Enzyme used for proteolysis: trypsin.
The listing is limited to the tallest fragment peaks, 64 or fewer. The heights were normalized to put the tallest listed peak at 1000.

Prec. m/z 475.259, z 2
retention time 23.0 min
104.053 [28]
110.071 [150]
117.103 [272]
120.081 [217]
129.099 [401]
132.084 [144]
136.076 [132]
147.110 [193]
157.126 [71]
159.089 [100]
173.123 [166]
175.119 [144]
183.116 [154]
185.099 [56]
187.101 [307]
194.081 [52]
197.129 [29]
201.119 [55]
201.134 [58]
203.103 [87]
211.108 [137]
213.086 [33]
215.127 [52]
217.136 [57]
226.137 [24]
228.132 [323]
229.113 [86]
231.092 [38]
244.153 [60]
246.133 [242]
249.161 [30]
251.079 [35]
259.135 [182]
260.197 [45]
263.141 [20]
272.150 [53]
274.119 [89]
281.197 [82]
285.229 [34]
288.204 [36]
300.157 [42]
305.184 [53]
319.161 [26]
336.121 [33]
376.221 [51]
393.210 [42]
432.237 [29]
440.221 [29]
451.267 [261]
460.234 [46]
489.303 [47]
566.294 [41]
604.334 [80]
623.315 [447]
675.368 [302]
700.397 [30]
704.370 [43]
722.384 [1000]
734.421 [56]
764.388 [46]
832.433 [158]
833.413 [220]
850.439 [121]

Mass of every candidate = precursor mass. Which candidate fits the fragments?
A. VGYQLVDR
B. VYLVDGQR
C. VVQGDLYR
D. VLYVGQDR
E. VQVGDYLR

E
Count the b and y ions that match: 2 for A, 4 for B, 5 for C, 3 for D and 8 for E.

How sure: 0.99
Ion assignments:
136.08,immonium Y
175.12,y1
211.11,b2-NH3
228.13,b2
288.20,y2
336.12,internal GDY
451.27,y3
566.29,y4
623.32,y5
704.37,y6-H2O
722.38,y6
832.43,y7-H2O
833.41,y7-NH3
850.44,y7
Looks chimeric with: SWADIASAK (2+), giving b2 274.12, y3 305.18, y4 376.22, y5 489.30, y6 604.33, y7 675.37